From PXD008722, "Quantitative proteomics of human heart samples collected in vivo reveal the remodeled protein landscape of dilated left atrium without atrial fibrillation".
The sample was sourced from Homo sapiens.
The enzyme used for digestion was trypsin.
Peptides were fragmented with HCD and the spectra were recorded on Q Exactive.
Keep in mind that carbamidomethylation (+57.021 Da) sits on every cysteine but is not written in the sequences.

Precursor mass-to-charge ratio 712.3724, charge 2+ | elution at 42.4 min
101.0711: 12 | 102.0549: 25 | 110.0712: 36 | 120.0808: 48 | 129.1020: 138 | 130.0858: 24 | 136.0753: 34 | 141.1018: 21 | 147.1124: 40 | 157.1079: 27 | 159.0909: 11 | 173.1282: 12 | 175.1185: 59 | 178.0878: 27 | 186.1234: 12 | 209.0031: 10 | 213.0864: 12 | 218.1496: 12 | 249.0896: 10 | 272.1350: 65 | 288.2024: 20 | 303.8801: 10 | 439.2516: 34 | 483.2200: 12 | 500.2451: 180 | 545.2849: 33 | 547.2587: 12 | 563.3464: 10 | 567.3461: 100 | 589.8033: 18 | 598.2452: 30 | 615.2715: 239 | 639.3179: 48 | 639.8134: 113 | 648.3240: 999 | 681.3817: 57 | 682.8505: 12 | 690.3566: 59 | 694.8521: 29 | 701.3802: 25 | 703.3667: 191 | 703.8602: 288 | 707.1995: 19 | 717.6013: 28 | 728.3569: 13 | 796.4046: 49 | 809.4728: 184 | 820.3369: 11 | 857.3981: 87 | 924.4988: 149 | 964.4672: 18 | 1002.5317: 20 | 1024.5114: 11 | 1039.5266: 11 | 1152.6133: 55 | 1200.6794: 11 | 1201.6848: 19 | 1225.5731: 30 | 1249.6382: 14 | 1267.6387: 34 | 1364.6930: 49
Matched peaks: -
Interpretation: no peptide assigned